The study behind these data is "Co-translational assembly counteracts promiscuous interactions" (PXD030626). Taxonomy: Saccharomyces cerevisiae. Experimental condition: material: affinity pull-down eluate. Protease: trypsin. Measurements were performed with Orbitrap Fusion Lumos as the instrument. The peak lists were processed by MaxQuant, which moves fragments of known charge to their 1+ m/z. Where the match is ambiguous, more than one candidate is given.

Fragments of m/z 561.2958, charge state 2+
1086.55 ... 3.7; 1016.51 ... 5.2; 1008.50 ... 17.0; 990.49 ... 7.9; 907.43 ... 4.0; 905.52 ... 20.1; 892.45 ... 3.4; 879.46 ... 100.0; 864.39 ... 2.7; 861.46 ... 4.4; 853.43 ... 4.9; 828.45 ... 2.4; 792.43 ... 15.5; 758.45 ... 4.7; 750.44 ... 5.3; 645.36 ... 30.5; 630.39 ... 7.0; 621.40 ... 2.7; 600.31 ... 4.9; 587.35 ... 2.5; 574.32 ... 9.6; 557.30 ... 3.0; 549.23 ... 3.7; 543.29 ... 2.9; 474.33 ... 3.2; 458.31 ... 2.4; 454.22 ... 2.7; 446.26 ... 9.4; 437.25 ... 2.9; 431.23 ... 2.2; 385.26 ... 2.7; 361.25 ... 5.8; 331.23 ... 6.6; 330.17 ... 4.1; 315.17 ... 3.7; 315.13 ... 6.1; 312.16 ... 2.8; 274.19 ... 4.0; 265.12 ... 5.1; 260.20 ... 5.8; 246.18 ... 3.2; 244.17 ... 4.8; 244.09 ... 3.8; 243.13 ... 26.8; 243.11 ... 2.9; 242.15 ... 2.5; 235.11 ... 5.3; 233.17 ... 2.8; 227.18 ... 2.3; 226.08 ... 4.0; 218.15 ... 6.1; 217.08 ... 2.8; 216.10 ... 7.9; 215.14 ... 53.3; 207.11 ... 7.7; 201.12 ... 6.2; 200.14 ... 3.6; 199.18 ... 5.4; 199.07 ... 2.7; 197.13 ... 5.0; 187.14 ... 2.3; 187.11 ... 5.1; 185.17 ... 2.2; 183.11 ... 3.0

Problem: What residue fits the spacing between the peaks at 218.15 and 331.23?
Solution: The gap is 113.08, which matches leucine or isoleucine (L/I), residue mass 113.08.

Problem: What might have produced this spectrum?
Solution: LESFAQDLAK
Match confidence: very high, 99%

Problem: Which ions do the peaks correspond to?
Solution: y(8) at 879.46, a(2) at 215.14, y(6) at 645.36, b(2) at 243.13, y(9) at 1008.50, y(7) at 792.43, y(5) at 574.32, y(4) at 446.26, internal-QD-CO at 216.10, y(9)-H2O at 990.49, internal-SF-CO at 207.11, y(3) at 331.23, y(2)-NH3 at 201.12, internal-AQD at 315.13, y(2) at 218.15, internal-SF at 235.11, b(3) at 330.17, internal-QD at 244.09, y(2)-H2O at 200.14, y(5)-NH3 at 557.30, internal-ES at 217.08, b(3)-H2O at 312.16, internal-ES-H2O at 199.07, y(8)-H2O²⁺ at 431.23